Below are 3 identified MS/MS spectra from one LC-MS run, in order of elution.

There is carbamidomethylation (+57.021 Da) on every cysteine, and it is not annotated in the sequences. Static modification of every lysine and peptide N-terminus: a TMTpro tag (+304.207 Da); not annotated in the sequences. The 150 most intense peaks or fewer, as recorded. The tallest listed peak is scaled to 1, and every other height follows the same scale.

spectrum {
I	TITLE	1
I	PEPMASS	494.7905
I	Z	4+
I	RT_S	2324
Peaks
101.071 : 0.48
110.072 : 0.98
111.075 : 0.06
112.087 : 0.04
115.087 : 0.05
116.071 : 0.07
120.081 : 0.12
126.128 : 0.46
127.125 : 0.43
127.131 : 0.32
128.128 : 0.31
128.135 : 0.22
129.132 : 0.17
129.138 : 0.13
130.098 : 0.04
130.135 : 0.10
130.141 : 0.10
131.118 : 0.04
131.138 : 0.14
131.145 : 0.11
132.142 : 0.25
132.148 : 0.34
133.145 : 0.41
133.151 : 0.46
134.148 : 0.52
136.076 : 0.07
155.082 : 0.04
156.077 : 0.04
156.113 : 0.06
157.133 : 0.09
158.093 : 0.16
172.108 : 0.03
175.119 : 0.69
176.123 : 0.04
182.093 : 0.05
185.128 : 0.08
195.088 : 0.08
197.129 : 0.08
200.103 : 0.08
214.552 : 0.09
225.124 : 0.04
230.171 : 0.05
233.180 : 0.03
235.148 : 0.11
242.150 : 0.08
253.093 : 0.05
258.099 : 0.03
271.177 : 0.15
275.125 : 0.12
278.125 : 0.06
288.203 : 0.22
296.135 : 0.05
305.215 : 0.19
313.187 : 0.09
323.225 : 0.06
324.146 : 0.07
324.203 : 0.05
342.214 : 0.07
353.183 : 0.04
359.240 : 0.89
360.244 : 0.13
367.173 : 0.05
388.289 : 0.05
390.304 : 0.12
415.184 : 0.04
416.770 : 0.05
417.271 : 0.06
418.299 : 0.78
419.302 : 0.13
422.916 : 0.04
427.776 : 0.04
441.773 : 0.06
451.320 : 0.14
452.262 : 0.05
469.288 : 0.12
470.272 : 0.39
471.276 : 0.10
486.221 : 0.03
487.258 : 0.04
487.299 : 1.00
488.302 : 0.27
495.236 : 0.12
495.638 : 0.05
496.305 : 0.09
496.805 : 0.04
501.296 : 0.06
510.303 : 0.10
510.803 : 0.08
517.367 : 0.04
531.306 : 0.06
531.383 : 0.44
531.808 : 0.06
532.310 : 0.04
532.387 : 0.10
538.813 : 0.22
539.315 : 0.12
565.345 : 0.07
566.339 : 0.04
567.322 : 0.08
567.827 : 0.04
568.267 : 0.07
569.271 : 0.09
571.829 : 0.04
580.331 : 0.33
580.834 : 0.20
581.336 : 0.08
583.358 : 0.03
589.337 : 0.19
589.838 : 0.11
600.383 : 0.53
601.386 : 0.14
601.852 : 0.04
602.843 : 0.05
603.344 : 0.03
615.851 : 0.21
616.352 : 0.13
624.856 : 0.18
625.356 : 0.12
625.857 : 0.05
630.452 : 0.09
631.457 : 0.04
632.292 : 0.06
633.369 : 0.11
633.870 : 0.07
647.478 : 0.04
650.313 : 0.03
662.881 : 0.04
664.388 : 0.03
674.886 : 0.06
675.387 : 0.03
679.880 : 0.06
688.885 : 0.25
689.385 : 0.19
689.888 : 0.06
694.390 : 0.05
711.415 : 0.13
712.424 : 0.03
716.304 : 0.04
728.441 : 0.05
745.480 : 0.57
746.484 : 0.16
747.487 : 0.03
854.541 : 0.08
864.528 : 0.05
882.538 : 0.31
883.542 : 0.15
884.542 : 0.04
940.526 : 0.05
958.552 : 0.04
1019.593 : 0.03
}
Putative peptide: LIVDHHGTAQLQALR, confident
Fragment ions:
- immonium Q, 101.071
- immonium H, 110.072
- immonium H isotope, 111.075
- immonium R-NH3, 112.087
- tag reporter, 126.128
- tag reporter, 127.125
- tag reporter, 127.131
- tag reporter, 128.128
- tag reporter, 128.135
- tag reporter, 129.132
- tag reporter, 129.138
- tag reporter, 130.135
- tag reporter, 130.141
- tag reporter, 131.138
- tag reporter, 131.145
- tag reporter, 132.142
- tag reporter, 132.148
- tag reporter, 133.145
- tag reporter, 133.151
- tag reporter, 134.148
- internal AL-CO, 157.133
- y1-NH3, 158.093
- internal AQ-CO, 172.108
- y1, 175.119
- y1 isotope, 176.123
- internal AL, 185.128
- internal HG, 195.088
- internal AQ, 200.103
- internal QL, 242.150
- internal DH, 253.093
- y2-NH3, 271.177
- internal HH, 275.125
- internal HGT-H2O, 278.125
- y2, 288.203
- internal HGT, 296.135
- cleaved tag, 305.215
- internal AQL, 313.187
- y3-NH3, 342.214
- y3, 359.240
- y3 isotope, 360.244
- internal HGTA, 367.173
- a1, 390.304
- b1, 418.299
- b1 isotope, 419.302
- b5^2+, 441.773
- y4-H2O, 469.288
- y4-NH3, 470.272
- y4-NH3 isotope, 471.276
- y4, 487.299
- y4 isotope, 488.302
- b6-H2O^2+, 501.296
- b6^2+, 510.303
- b6^2+ isotope, 510.803
- b2, 531.383
- b2 isotope, 532.387
- b7^2+, 538.813
- b7^2+ isotope, 539.315
- b8-H2O^2+, 580.331
- b8-H2O^2+ isotope, 580.834
- b8-H2O^2+ 2nd isotope, 581.336
- y5-NH3, 583.358
- b8^2+, 589.337
- b8^2+ isotope, 589.838
- y5, 600.383
- y5 isotope, 601.386
- b9-H2O^2+, 615.851
- b9-H2O^2+ isotope, 616.352
- b9^2+, 624.856
- b9^2+ isotope, 625.356
- b9^2+ 2nd isotope, 625.857
- b3, 630.452
- b3 isotope, 631.457
- b10-H2O^2+, 679.880
- b10^2+, 688.885
- b10^2+ isotope, 689.385
- b10^2+ 2nd isotope, 689.888
- y6-NH3, 711.415
- y6-NH3 isotope, 712.424
- y6, 728.441
- b4, 745.480
- b4 isotope, 746.484
- b4 2nd isotope, 747.487
- a5, 854.541
- b5-H2O, 864.528
- b5, 882.538
- b5 isotope, 883.542
- b5 2nd isotope, 884.542
- y9-NH3, 940.526
- b6, 1019.593

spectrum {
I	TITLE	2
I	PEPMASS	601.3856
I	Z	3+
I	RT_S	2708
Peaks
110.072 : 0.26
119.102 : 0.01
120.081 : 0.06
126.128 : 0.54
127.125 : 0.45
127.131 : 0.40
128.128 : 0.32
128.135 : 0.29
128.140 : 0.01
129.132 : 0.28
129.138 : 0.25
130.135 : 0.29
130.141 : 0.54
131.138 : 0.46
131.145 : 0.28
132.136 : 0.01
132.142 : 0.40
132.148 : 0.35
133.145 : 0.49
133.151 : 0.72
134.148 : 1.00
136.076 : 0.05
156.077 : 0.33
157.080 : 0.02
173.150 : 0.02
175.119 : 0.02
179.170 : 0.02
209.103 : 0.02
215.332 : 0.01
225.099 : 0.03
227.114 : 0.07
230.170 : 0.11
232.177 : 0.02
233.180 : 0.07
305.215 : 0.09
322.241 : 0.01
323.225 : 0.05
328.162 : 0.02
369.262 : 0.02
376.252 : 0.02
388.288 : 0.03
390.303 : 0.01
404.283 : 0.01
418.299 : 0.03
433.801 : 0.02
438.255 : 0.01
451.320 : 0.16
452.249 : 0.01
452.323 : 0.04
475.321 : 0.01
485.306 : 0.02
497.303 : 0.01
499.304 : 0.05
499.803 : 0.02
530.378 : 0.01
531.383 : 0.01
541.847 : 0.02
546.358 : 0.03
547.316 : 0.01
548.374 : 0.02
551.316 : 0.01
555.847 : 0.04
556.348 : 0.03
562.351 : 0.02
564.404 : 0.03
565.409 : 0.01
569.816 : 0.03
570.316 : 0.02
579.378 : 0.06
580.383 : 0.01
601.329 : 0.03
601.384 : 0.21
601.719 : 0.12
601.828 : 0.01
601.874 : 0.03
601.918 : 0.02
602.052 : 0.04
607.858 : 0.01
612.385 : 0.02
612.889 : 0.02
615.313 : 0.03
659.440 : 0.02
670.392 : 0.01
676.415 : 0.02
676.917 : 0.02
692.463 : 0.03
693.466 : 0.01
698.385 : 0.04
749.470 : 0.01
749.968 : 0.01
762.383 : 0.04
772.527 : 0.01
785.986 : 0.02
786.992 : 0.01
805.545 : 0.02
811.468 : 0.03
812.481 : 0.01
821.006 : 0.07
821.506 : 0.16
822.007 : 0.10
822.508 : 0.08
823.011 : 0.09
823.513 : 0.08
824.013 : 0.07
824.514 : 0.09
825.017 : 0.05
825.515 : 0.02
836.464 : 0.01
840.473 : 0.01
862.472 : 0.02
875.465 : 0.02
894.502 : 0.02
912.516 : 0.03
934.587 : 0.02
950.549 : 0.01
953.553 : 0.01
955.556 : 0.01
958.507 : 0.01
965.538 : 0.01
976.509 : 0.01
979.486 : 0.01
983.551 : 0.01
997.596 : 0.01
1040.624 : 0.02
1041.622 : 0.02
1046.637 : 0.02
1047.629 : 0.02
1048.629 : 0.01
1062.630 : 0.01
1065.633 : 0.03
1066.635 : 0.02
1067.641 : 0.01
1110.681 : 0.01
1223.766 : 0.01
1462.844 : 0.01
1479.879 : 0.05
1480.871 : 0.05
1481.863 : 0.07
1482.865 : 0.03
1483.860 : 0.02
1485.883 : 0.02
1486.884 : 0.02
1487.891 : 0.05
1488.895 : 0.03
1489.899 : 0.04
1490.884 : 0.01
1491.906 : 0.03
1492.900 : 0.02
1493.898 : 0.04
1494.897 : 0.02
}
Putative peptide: KMELLQK, confident
Fragment ions:
- tag reporter, 126.128
- tag reporter, 127.125
- tag reporter, 127.131
- tag reporter, 128.128
- tag reporter, 128.135
- tag reporter, 128.140
- tag reporter, 129.132
- tag reporter, 129.138
- tag reporter, 130.135
- tag reporter, 130.141
- tag reporter, 131.138
- tag reporter, 131.145
- tag reporter, 132.136
- tag reporter, 132.142
- tag reporter, 132.148
- tag reporter, 133.145
- tag reporter, 133.151
- tag reporter, 134.148
- cleaved tag, 305.215
- b1^2+, 369.262
- y1, 451.320
- y1 isotope, 452.323
- b3^2+, 499.304
- b3^2+ isotope, 499.803
- b4^2+, 555.847
- b4^2+ isotope, 556.348
- y2-NH3, 562.351
- y2, 579.378
- y2 isotope, 580.383
- p^3+, 601.384
- p^3+ isotope, 601.719
- b5^2+, 612.385
- b5^2+ isotope, 612.889
- b6^2+, 676.415
- b6^2+ isotope, 676.917
- y3, 692.463
- y3 isotope, 693.466
- y4, 805.545
- y5, 934.587
- b3, 997.596
- y6-H2O, 1047.629
- y6-H2O isotope, 1048.629
- y6, 1065.633
- y6 isotope, 1066.635
- y6 2nd isotope, 1067.641
- b4, 1110.681
- b5, 1223.766

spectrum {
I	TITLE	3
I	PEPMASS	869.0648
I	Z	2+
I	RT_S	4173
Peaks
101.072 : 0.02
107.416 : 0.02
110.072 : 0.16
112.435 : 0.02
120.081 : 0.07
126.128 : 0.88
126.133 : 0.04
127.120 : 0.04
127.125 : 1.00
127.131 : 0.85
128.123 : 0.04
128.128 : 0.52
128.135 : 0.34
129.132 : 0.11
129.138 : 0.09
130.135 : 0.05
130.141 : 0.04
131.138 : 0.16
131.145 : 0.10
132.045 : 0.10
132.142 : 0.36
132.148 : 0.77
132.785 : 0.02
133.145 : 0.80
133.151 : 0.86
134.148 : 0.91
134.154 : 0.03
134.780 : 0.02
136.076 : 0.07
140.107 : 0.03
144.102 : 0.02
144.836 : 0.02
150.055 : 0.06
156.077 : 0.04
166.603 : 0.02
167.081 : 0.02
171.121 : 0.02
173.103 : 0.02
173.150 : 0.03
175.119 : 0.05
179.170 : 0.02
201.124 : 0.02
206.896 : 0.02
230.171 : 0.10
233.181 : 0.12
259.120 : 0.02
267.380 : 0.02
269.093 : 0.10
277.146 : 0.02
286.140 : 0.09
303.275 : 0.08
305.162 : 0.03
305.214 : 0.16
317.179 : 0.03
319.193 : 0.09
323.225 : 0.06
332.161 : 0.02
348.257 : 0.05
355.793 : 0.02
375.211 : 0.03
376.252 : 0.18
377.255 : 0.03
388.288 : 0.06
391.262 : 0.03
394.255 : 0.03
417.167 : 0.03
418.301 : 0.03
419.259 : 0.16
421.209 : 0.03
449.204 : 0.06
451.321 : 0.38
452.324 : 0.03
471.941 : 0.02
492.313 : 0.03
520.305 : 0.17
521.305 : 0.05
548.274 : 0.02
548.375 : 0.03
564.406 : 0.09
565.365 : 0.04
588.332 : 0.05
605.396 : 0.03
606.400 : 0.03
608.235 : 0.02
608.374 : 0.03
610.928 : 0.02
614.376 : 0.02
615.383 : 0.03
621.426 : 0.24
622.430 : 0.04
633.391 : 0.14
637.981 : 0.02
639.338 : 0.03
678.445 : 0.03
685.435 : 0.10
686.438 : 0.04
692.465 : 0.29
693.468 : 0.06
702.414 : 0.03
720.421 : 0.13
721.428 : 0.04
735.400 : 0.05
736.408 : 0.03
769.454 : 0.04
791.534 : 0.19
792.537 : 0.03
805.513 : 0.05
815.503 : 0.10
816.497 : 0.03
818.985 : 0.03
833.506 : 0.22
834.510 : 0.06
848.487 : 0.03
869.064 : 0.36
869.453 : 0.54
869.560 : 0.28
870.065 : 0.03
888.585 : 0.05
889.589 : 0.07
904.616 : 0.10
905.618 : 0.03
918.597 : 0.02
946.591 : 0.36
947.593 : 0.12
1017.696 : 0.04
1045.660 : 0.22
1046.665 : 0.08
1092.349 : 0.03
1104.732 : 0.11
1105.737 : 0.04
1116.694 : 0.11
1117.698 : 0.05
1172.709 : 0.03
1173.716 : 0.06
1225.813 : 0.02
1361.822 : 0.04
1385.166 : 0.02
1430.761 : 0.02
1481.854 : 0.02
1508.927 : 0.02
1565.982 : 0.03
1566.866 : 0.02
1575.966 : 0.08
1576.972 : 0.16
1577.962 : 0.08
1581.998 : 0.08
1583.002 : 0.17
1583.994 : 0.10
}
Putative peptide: NTISLLVAGLK, confident
Fragment ions:
- tag reporter, 126.128
- tag reporter, 126.133
- tag reporter, 127.120
- tag reporter, 127.125
- tag reporter, 127.131
- tag reporter, 128.123
- tag reporter, 128.128
- tag reporter, 128.135
- tag reporter, 129.132
- tag reporter, 129.138
- tag reporter, 130.135
- tag reporter, 130.141
- tag reporter, 131.138
- tag reporter, 131.145
- tag reporter, 132.142
- tag reporter, 132.148
- tag reporter, 133.145
- tag reporter, 133.151
- tag reporter, 134.148
- tag reporter, 134.154
- internal IS, 201.124
- cleaved tag, 305.214
- a1, 391.262
- b1, 419.259
- y1, 451.321
- y1 isotope, 452.324
- a2, 492.313
- b2, 520.305
- b2 isotope, 521.305
- y2, 564.406
- a3, 605.396
- b3-H2O, 615.383
- y3, 621.426
- y3 isotope, 622.430
- b3, 633.391
- y4, 692.465
- y4 isotope, 693.468
- b4-H2O, 702.414
- b4, 720.421
- b4 isotope, 721.428
- y5, 791.534
- y5 isotope, 792.537
- a5, 805.513
- b5-H2O, 815.503
- b5, 833.506
- b5 isotope, 834.510
- p^2+, 869.064
- p^2+ isotope, 869.560
- p^2+ 2nd isotope, 870.065
- y6, 904.616
- y6 isotope, 905.618
- a6, 918.597
- b6, 946.591
- b6 isotope, 947.593
- y7, 1017.696
- b7, 1045.660
- b7 isotope, 1046.665
- y8, 1104.732
- y8 isotope, 1105.737
- b8, 1116.694
- b8 isotope, 1117.698
- b9, 1173.716

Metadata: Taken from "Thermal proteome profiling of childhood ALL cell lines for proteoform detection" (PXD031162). Organism(s): Homo sapiens. The sample was digested using trypsin. Spectra from Q Exactive HF, fragmentation method HCD.